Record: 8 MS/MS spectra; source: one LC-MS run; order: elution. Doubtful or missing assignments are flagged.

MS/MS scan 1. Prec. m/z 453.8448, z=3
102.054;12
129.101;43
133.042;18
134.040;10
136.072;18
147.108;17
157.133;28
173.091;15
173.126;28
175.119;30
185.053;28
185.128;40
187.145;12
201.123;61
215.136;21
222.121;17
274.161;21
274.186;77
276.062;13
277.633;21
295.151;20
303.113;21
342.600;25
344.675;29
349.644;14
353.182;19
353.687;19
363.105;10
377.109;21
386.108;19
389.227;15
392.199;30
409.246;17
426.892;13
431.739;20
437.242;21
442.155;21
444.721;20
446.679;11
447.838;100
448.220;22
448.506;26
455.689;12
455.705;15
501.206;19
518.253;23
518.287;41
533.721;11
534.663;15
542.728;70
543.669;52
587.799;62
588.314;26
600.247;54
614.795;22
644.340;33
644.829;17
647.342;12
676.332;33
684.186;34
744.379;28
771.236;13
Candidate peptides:
1. C[Carbamidomethyl]DSSPDSAEDVR plus a sodium ion in place of a proton (+21.982 Da), site not determined (prob. 90%)
Assignments:
102.054;12 "imm(E)"
129.101;43 "none"
133.042;18 "a1"
134.040;10 "none"
136.072;18 "none"
147.108;17 "none"
157.133;28 "none"
173.091;15 "none"
173.126;28 "none"
175.119;30 "y1"
185.053;28 "none"
185.128;40 "none"
187.145;12 "none"
201.123;61 "none"
215.136;21 "none"
222.121;17 "none"
274.161;21 "none"
274.186;77 "y2"
276.062;13 "b2"
277.633;21 "none"
295.151;20 "y5(2+)"
303.113;21 "none"
342.600;25 "none"
344.675;29 "none"
349.644;14 "none"
353.182;19 "none"
353.687;19 "none"
363.105;10 "none"
377.109;21 "none"
386.108;19 "none"
389.227;15 "none"
392.199;30 "none"
409.246;17 "none"
426.892;13 "none"
431.739;20 "none"
437.242;21 "none"
442.155;21 "none"
444.721;20 "none"
446.679;11 "none"
447.838;100 "p-H2O(3+)"
448.220;22 "none"
448.506;26 "none"
455.689;12 "none"
455.705;15 "y8(2+)"
501.206;19 "none"
518.253;23 "y4"
518.287;41 "none"
533.721;11 "y10-H2O(2+)"
534.663;15 "none"
542.728;70 "y10(2+)"
543.669;52 "none"
587.799;62 "none"
588.314;26 "none"
600.247;54 "y11(2+)"
614.795;22 "none"
644.340;33 "none"
644.829;17 "none"
647.342;12 "none"
676.332;33 "y6"
684.186;34 "b6"
744.379;28 "none"
771.236;13 "b7"

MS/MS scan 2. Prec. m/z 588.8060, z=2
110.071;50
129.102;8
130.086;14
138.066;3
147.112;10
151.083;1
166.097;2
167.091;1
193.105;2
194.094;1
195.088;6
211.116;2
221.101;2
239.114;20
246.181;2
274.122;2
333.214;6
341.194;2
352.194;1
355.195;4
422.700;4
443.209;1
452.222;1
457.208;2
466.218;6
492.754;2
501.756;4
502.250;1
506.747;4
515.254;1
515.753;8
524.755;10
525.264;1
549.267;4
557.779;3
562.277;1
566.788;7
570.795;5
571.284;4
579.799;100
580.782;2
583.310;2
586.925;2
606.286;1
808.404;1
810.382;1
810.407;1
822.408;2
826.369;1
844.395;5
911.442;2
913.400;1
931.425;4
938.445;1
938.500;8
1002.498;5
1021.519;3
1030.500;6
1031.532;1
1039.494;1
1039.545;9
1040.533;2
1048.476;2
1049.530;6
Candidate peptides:
1. HTLNQIDSVK with a sodium ion in place of a proton (+21.982 Da) (unlocalised) (prob. 90%)
Species: Bos taurus
Assignments:
110.071;50 "imm(H)"
129.102;8 "y1-H2O"
130.086;14 "y1-NH3"
138.066;3 "none"
147.112;10 "y1"
151.083;1 "none"
166.097;2 "none"
167.091;1 "none"
193.105;2 "none"
194.094;1 "none"
195.088;6 "none"
211.116;2 "a2"
221.101;2 "b2-H2O"
239.114;20 "b2"
246.181;2 "y2"
274.122;2 "none"
333.214;6 "y3"
341.194;2 "none"
352.194;1 "b3"
355.195;4 "none"
422.700;4 "b7(2+)"
443.209;1 "none"
452.222;1 "none"
457.208;2 "b8-H2O(2+)"
466.218;6 "b8(2+)"
492.754;2 "none"
501.756;4 "none"
502.250;1 "none"
506.747;4 "b9-H2O(2+)"
515.254;1 "none"
515.753;8 "b9(2+)"
524.755;10 "none"
525.264;1 "none"
549.267;4 "none"
557.779;3 "none"
562.277;1 "none"
566.788;7 "none"
570.795;5 "none"
571.284;4 "none"
579.799;100 "p-H2O(2+)"
580.782;2 "none"
583.310;2 "y5"
586.925;2 "none"
606.286;1 "none"
808.404;1 "none"
810.382;1 "none"
810.407;1 "none"
822.408;2 "none"
826.369;1 "none"
844.395;5 "b7"
911.442;2 "none"
913.400;1 "none"
931.425;4 "b8"
938.445;1 "none"
938.500;8 "y8"
1002.498;5 "a9"
1021.519;3 "y9-H2O"
1030.500;6 "b9"
1031.532;1 "none"
1039.494;1 "none"
1039.545;9 "y9"
1040.533;2 "none"
1048.476;2 "none"
1049.530;6 "none"

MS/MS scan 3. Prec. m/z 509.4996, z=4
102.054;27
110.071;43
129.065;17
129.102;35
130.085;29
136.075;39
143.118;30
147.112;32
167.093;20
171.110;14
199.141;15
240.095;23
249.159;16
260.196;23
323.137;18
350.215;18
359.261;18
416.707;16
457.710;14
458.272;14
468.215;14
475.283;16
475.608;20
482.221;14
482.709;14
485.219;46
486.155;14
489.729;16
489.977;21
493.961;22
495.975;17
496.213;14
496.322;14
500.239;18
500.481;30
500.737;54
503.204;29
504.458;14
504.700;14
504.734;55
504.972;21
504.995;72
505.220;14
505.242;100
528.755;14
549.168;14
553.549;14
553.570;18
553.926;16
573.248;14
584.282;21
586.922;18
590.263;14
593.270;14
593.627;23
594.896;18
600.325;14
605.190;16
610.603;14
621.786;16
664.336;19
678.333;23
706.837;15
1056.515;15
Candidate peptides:
1. QQTQH[Carbamidomethyl]AVEGDC[Carbamidomethyl]DIHVLK (prob. 45%)
2. QQTQHAVE[Carbamidomethyl]GDC[Carbamidomethyl]DIHVLK (prob. 25%)
3. something unlisted (prob. 30%)
The peaks do not settle the modification site.
Assignments, assuming the first:
102.054;27 "imm(E)"
110.071;43 "imm(H)"
129.065;17 "none"
129.102;35 "y1-H2O"
130.085;29 "y1-NH3"
136.075;39 "none"
143.118;30 "none"
147.112;32 "y1"
167.093;20 "none"
171.110;14 "none"
199.141;15 "none"
240.095;23 "b2-NH3"
249.159;16 "none"
260.196;23 "y2"
323.137;18 "none"
350.215;18 "IHV internal"
359.261;18 "y3"
416.707;16 "b7-H2O(2+)"
457.710;14 "none"
458.272;14 "none"
468.215;14 "b4-H2O"
475.283;16 "none"
475.608;20 "none"
482.221;14 "none"
482.709;14 "none"
485.219;46 "none"
486.155;14 "none"
489.729;16 "none"
489.977;21 "none"
493.961;22 "none"
495.975;17 "none"
496.213;14 "none"
496.322;14 "y4"
500.239;18 "none"
500.481;30 "none"
500.737;54 "none"
503.204;29 "none"
504.458;14 "none"
504.700;14 "none"
504.734;55 "none"
504.972;21 "none"
504.995;72 "p-H2O(4+)"
505.220;14 "none"
505.242;100 "p-NH3(4+)"
528.755;14 "y9(2+)"
549.168;14 "none"
553.549;14 "none"
553.570;18 "none"
553.926;16 "none"
573.248;14 "none"
584.282;21 "y10-H2O(2+)"
586.922;18 "none"
590.263;14 "none"
593.270;14 "none"
593.627;23 "y15(3+)"
594.896;18 "none"
600.325;14 "none"
605.190;16 "none"
610.603;14 "none"
621.786;16 "none"
664.336;19 "none"
678.333;23 "y12(2+)"
706.837;15 "none"
1056.515;15 "y9"

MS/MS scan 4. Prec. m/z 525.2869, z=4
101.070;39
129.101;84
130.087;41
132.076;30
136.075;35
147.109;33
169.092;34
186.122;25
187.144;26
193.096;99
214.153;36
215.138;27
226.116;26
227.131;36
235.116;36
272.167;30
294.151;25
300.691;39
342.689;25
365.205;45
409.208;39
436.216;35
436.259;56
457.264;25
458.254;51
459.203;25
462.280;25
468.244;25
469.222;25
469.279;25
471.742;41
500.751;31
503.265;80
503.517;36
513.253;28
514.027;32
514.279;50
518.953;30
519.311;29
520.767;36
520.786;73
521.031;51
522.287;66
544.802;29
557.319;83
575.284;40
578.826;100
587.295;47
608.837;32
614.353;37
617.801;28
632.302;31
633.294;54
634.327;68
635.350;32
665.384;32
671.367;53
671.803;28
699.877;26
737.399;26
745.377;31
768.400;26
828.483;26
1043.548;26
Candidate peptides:
1. GYKHTLNQID[Carbamidomethyl]SVKVWPR (prob. 80%)
2. GYKHTLNQIDSVK[Carbamidomethyl]VWPR (prob. 10%)
The peaks do not settle the modification site.
Species: Bos taurus
Assignments, assuming the first:
101.070;39 "imm(Q)"
129.101;84 "none"
130.087;41 "none"
132.076;30 "none"
136.075;35 "imm(Y)"
147.109;33 "none"
169.092;34 "none"
186.122;25 "none"
187.144;26 "none"
193.096;99 "a2"
214.153;36 "none"
215.138;27 "none"
226.116;26 "none"
227.131;36 "none"
235.116;36 "b4-NH3(2+)"
272.167;30 "y2"
294.151;25 "b5(2+)"
300.691;39 "none"
342.689;25 "none"
365.205;45 "none"
409.208;39 "none"
436.216;35 "none"
436.259;56 "y7(2+)"
457.264;25 "none"
458.254;51 "y3"
459.203;25 "none"
462.280;25 "none"
468.244;25 "b4-H2O"
469.222;25 "b4-NH3"
469.279;25 "LNQI internal"
471.742;41 "b8(2+)"
500.751;31 "none"
503.265;80 "none"
503.517;36 "none"
513.253;28 "none"
514.027;32 "none"
514.279;50 "none"
518.953;30 "none"
519.311;29 "none"
520.767;36 "none"
520.786;73 "p-H2O(4+)"
521.031;51 "p-NH3(4+)"
522.287;66 "y8(2+)"
544.802;29 "none"
557.319;83 "y4"
575.284;40 "none"
578.826;100 "y9(2+)"
587.295;47 "b5"
608.837;32 "none"
614.353;37 "none"
617.801;28 "none"
632.302;31 "none"
633.294;54 "none"
634.327;68 "none"
635.350;32 "none"
665.384;32 "none"
671.367;53 "none"
671.803;28 "none"
699.877;26 "y11(2+)"
737.399;26 "none"
745.377;31 "none"
768.400;26 "none"
828.483;26 "none"
1043.548;26 "y8"

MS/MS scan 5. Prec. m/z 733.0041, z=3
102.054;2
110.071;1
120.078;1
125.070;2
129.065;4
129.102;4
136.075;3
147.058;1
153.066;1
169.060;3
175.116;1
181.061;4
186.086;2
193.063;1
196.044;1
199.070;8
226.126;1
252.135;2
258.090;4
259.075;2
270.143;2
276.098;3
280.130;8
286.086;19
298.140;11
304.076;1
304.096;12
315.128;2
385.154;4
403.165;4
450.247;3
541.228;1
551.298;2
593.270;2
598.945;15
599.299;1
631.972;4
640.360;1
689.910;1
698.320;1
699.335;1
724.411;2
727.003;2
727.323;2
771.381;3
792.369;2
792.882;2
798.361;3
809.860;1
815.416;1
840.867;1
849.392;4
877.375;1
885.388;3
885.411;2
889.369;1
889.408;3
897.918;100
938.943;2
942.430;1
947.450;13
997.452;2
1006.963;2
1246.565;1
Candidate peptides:
1. E[Methyl]C[Carbamidomethyl]VPNSNERYYGYTGAFR (prob. 40%)
2. something unlisted (prob. 60%)
Assignments:
102.054;2 "imm(E)"
110.071;1 "none"
120.078;1 "imm(F)"
125.070;2 "none"
129.065;4 "GA internal"
129.102;4 "none"
136.075;3 "imm(Y)"
147.058;1 "none"
153.066;1 "none"
169.060;3 "none"
175.116;1 "y1"
181.061;4 "none"
186.086;2 "none"
193.063;1 "none"
196.044;1 "none"
199.070;8 "none"
226.126;1 "none"
252.135;2 "none"
258.090;4 "none"
259.075;2 "none"
270.143;2 "none"
276.098;3 "a2"
280.130;8 "none"
286.086;19 "b2-H2O"
298.140;11 "none"
304.076;1 "none"
304.096;12 "b2"
315.128;2 "none"
385.154;4 "b3-H2O"
403.165;4 "b3"
450.247;3 "y4"
541.228;1 "none"
551.298;2 "y5"
593.270;2 "none"
598.945;15 "y15(3+)"
599.299;1 "none"
631.972;4 "y16(3+)"
640.360;1 "none"
689.910;1 "none"
698.320;1 "PNSNER internal"
699.335;1 "none"
724.411;2 "none"
727.003;2 "p-H2O(3+)"
727.323;2 "p-NH3(3+)"
771.381;3 "y7"
792.369;2 "y13(2+)"
792.882;2 "none"
798.361;3 "none"
809.860;1 "none"
815.416;1 "none"
840.867;1 "y14-NH3(2+)"
849.392;4 "y14(2+)"
877.375;1 "none"
885.388;3 "none"
885.411;2 "none"
889.369;1 "none"
889.408;3 "y15-NH3(2+)"
897.918;100 "y15(2+)"
938.943;2 "y16-NH3(2+)"
942.430;1 "none"
947.450;13 "y16(2+)"
997.452;2 "none"
1006.963;2 "none"
1246.565;1 "none"

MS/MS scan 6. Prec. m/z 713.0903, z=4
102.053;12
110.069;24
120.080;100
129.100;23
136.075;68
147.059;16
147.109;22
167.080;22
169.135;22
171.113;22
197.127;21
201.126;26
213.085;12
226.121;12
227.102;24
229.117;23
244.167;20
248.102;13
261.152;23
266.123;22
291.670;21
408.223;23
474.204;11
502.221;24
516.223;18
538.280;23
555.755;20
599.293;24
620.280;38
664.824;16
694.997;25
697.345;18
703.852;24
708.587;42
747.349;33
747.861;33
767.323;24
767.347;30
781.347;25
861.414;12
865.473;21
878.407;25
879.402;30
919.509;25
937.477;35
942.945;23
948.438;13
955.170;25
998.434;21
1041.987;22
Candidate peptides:
1. HQPQEFPTYVEPTNDEIC[Carbamidomethyl]E[Methyl]AFRK (prob. 15%)
2. HQPQEFPTYVEPTNDEIC[Carbamidomethyl]EAFR[Methyl]K (prob. 15%)
3. something unlisted (prob. 70%)
The peaks do not settle the modification site.
Assignments, assuming the first:
102.053;12 "none"
110.069;24 "imm(H)"
120.080;100 "imm(F)"
129.100;23 "none"
136.075;68 "imm(Y)"
147.059;16 "none"
147.109;22 "none"
167.080;22 "none"
169.135;22 "none"
171.113;22 "none"
197.127;21 "none"
201.126;26 "none"
213.085;12 "none"
226.121;12 "QP internal"
227.102;24 "EP internal"
229.117;23 "VE internal"
244.167;20 "none"
248.102;13 "none"
261.152;23 "none"
266.123;22 "b2"
291.670;21 "none"
408.223;23 "none"
474.204;11 "b4-NH3"
502.221;24 "none"
516.223;18 "none"
538.280;23 "none"
555.755;20 "b9-H2O(2+)"
599.293;24 "none"
620.280;38 "b5"
664.824;16 "none"
694.997;25 "y17(3+)"
697.345;18 "none"
703.852;24 "none"
708.587;42 "p-H2O(4+)"
747.349;33 "y12(2+)"
747.861;33 "none"
767.323;24 "none"
767.347;30 "b6"
781.347;25 "none"
861.414;12 "y14(2+)"
865.473;21 "none"
878.407;25 "none"
879.402;30 "none"
919.509;25 "none"
937.477;35 "y7"
942.945;23 "y15(2+)"
948.438;13 "b8-NH3"
955.170;25 "none"
998.434;21 "none"
1041.987;22 "y17(2+)"

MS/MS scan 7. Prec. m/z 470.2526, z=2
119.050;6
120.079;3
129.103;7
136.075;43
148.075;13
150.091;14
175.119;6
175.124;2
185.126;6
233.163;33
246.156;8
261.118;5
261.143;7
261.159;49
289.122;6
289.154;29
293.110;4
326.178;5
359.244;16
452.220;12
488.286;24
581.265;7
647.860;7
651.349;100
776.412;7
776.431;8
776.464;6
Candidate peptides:
1. [Formyl]-FIYEIAR (prob. 80%)
2. something unlisted (prob. 20%)
Assignments:
119.050;6 "none"
120.079;3 "imm(F)"
129.103;7 "none"
136.075;43 "imm(Y)"
148.075;13 "a1"
150.091;14 "none"
175.119;6 "y1"
175.124;2 "none"
185.126;6 "none"
233.163;33 "none"
246.156;8 "y2"
261.118;5 "none"
261.143;7 "none"
261.159;49 "a2"
289.122;6 "none"
289.154;29 "b2"
293.110;4 "none"
326.178;5 "y5(2+)"
359.244;16 "y3"
452.220;12 "b3"
488.286;24 "y4"
581.265;7 "b4"
647.860;7 "none"
651.349;100 "y5"
776.412;7 "none"
776.431;8 "none"
776.464;6 "none"

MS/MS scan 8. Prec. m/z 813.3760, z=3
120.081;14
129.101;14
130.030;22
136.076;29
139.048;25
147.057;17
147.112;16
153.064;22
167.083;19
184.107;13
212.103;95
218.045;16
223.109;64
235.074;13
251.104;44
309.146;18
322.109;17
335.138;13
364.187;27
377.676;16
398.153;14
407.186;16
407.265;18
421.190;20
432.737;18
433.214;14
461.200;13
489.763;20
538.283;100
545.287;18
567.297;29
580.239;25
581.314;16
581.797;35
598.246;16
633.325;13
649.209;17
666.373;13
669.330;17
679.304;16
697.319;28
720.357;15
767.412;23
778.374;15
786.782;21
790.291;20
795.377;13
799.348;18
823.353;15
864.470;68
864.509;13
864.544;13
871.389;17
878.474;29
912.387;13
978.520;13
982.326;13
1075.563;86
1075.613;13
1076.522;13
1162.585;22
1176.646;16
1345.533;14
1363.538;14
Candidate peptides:
1. SYLSM[Oxidation]VGSC[Carbamidomethyl]C[Propionamide]TSPNPTVC[Carbamidomethyl]FLK (prob. 70%)
2. something unlisted (prob. 30%)
Assignments:
120.081;14 "imm(F)"
129.101;14 "y1-H2O"
130.030;22 "none"
136.076;29 "imm(Y)"
139.048;25 "none"
147.057;17 "none"
147.112;16 "y1"
153.064;22 "none"
167.083;19 "none"
184.107;13 "PN-CO internal"
212.103;95 "PN internal"
218.045;16 "none"
223.109;64 "a2"
235.074;13 "SM[Oxidation] internal"
251.104;44 "b2"
309.146;18 "none"
322.109;17 "none"
335.138;13 "none"
364.187;27 "b3"
377.676;16 "none"
398.153;14 "none"
407.186;16 "none"
407.265;18 "y3"
421.190;20 "C[Carbamidomethyl]FL internal"
432.737;18 "y7(2+)"
433.214;14 "b4-H2O"
461.200;13 "none"
489.763;20 "y8(2+)"
538.283;100 "y9(2+)"
545.287;18 "none"
567.297;29 "y4"
580.239;25 "b5-H2O"
581.314;16 "none"
581.797;35 "y10(2+)"
598.246;16 "b5"
633.325;13 "b6-CH4SO"
649.209;17 "none"
666.373;13 "y5"
669.330;17 "a6"
679.304;16 "b6-H2O"
697.319;28 "b6"
720.357;15 "none"
767.412;23 "y6"
778.374;15 "none"
786.782;21 "none"
790.291;20 "none"
795.377;13 "none"
799.348;18 "y13(2+)"
823.353;15 "b8-H2O"
864.470;68 "y7"
864.509;13 "none"
864.544;13 "none"
871.389;17 "y15(2+)"
878.474;29 "none"
912.387;13 "none"
978.520;13 "y8"
982.326;13 "none"
1075.563;86 "y9"
1075.613;13 "none"
1076.522;13 "none"
1162.585;22 "y10"
1176.646;16 "none"
1345.533;14 "b12-H2O"
1363.538;14 "b12"

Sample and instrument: Organism of origin: Homo sapiens. Protease used: trypsin. Peptides were fragmented with HCD.